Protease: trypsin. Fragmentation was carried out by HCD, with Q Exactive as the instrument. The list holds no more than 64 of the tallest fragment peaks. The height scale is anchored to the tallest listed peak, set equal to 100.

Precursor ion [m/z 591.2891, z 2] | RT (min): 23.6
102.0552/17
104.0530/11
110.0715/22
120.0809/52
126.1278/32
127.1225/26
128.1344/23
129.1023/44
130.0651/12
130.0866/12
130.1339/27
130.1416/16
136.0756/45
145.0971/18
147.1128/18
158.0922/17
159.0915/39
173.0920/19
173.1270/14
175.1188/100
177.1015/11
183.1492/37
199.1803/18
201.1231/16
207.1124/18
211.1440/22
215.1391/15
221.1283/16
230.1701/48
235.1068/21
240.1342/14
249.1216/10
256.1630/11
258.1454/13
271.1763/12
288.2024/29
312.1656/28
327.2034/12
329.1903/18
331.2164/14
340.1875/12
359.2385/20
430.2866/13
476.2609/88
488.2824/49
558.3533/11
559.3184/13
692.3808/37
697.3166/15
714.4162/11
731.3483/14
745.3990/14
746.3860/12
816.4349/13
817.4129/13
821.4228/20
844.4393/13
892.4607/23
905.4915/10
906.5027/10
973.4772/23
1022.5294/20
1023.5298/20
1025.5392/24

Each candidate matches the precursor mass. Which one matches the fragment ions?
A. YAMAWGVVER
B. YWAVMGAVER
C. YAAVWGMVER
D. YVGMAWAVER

A, YAMAWGVVER.

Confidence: 90%
Assigned peaks: y1 175.1188, y5 559.3184, y6 745.3990, y7 816.4349, b2 235.1068, y1-NH3 158.0922, a2 207.1124, GVV internal 256.1630, immonium E 102.0552, immonium M 104.0530, immonium Y 136.0756, immonium W 159.0915